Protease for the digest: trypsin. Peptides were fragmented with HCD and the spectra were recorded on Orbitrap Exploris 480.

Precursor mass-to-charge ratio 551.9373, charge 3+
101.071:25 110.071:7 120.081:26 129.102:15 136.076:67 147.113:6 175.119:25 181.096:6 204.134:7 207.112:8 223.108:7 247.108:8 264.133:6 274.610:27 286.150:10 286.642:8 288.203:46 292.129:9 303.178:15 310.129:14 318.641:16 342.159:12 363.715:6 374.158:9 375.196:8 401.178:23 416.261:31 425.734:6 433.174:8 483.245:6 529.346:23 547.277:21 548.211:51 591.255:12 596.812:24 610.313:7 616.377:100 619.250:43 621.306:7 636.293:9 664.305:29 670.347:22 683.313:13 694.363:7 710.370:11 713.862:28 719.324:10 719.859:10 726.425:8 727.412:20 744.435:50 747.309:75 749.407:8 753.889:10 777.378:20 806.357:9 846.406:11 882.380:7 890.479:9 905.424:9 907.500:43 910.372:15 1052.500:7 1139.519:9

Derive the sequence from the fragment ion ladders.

For the precursor at m/z 551.9373 in charge state 3+, the neutral mass is 1652.790 Da.

y series, read from the C-terminus, starting from water plus a proton (19.018):
y1 175.119: +156.101 = R
y2 303.178: +128.059 = Q
y3 416.261: +113.083 = L/I
y4 529.346: +113.085 = L/I
y5 616.377: +87.031 = S
y6 744.435: +128.058 = Q
y7 907.500: +163.065 = Y
Subtract the last y ion from the whole peptide (MH+): 746.30 = an unresolved gap

b ladder as read from the N-terminus, with a proton (1.007) as the base:
b2 286.150: +285.143 = a gap that could be E + R, or V + W
b3 401.178: +115.028 = D
b4 548.211: +147.033 = M(+15.99)
b5 619.250: +71.039 = A
b6 747.309: +128.059 = Q
b7 910.372: +163.063 = Y

Sequence with mass gaps: {285.143}DM(ox)AQYQSLLQR. Mass does not tell L from I, so L stands for either.

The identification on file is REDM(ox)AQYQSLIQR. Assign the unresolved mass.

- RE: calculated 285.144, observed 285.143
The whole peptide comes to 1652.794 Da, against 1652.790 measured.

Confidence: 0.99
Assignments:
101.071 → imm(Q)
136.076 → imm(Y)
175.119 → y1
264.133 → internal QY-CO
274.610 → b4(2+)
286.150 → b2
292.129 → internal QY
303.178 → y2
310.129 → b5(2+)
363.715 → y6-H2O(2+)
374.158 → b6(2+)
401.178 → b3
416.261 → y3
529.346 → y4
548.211 → b4
591.255 → a5
616.377 → y5
619.250 → b5
683.313 → b6-CH4SO
726.425 → y6-H2O
727.412 → y6-NH3
744.435 → y6
747.309 → b6
882.380 → a7
890.479 → y7-NH3
907.500 → y7
910.372 → b7